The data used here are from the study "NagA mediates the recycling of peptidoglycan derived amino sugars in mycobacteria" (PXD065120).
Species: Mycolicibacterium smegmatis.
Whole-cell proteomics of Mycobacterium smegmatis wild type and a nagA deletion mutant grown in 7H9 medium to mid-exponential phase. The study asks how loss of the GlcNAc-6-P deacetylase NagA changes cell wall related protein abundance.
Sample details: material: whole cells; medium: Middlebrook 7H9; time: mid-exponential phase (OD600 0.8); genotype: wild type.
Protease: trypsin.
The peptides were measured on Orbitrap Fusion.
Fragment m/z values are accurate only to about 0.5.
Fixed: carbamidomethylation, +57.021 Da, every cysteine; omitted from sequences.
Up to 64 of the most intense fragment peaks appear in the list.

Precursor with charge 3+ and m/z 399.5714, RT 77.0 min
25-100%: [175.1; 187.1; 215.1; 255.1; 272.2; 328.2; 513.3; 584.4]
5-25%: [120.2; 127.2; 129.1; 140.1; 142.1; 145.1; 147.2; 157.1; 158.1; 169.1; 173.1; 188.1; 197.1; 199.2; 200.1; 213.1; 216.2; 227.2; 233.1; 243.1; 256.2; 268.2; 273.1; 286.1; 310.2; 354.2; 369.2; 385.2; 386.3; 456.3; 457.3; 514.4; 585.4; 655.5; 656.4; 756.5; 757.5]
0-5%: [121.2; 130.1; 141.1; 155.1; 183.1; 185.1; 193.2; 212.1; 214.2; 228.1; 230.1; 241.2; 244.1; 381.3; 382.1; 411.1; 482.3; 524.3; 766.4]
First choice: DVLLTAAGAIPR
Estimated confidence: 0.99
Mods: none
Theoretical neutral mass: 1195.6925 Da
Precursor mass error: -0.1 ppm
Share of listed intensity explained: 60%
Protein match: Long-chain-fatty-acid--AMP ligase FadD32 (fadD32, A0R618)
Stretches of unproven order: D1-V2
Ion assignments:
187.1	a2
272.2	y2
513.3	y5
215.1	b2
175.1	y1
584.4	y6
328.2	b3 or y7(2+)
385.2	y3
456.3	y4
756.5	y8
655.5	y7
310.2	b3-H2O
158.1	y1-NH3
197.1	b2-H2O
157.1	y1-H2O
585.4	y6+i
757.5	y8+i
386.3	y3+i
656.4	y7+i
457.3	y4+i
524.3	b5-H2O